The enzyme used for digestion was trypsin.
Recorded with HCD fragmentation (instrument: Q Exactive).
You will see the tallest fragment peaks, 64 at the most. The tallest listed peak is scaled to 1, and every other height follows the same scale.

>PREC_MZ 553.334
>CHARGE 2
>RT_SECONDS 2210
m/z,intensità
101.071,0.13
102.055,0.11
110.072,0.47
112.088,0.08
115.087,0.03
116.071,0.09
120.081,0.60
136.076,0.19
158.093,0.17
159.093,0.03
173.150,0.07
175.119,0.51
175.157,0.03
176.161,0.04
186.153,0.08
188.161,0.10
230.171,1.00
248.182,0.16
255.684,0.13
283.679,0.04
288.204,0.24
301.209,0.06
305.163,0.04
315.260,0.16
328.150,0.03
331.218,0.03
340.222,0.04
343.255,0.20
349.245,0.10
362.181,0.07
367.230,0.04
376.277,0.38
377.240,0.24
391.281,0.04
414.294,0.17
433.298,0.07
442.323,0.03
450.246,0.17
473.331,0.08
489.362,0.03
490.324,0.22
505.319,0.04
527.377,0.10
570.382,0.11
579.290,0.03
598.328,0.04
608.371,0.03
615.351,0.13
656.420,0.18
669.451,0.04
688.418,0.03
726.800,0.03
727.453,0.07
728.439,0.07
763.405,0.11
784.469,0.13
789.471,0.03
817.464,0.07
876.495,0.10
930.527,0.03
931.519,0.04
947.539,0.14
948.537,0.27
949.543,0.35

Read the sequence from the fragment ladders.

The precursor ion at m/z 553.334 carries charge 2+, so its neutral mass is 1104.653 Da.

The y series is read from the C-terminus and starts from water plus a proton (19.018):
y1 175.119: +156.101 = R
y 450.246: +275.127 = a gap consistent with F + Q
y 579.290: +129.044 = E
y 763.405: +184.115 = a gap consistent with A + L/I
Going from the last y ion to the whole peptide (MH+): 342.26 = L/I with the terminal +229.16

Here is the b series, read from the N-terminus and starting from a proton (1.007):
b1 343.255: +342.248 = L/I with the terminal +229.16
b2 414.294: +71.039 = A
b3 527.377: +113.083 = L/I
b4 656.420: +129.043 = E
b5 727.453: +71.033 = A
b6 784.469: +57.016 = G
Going from the last b ion to the whole peptide (MH+ minus water): 303.18 = a gap consistent with F + R

Across the two ladders, b 784.469 to the complement of y 175.119: 147.08 = F

Calculated mass 1104.649 Da; matched peptide (tmt)-LAIEAGFR. The steps do not tell L from I, so the letters chosen there are not shown by the ladders.

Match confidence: 99%
Annotated peaks: 230.17 (intact tag); 120.08 (Imm-F); 175.12 (y1); 343.26 (b1); 656.42 (b4); 414.29 (b2); 158.09 (y1-17); 450.25 (y4); 315.26 (a1); 784.47 (b6); 763.41 (y7); 102.06 (Imm-E); 527.38 (b3); 112.09 (Imm-R-17); 362.18 (y3-17); 727.45 (b5); 305.16 (y2-17); 579.29 (y5)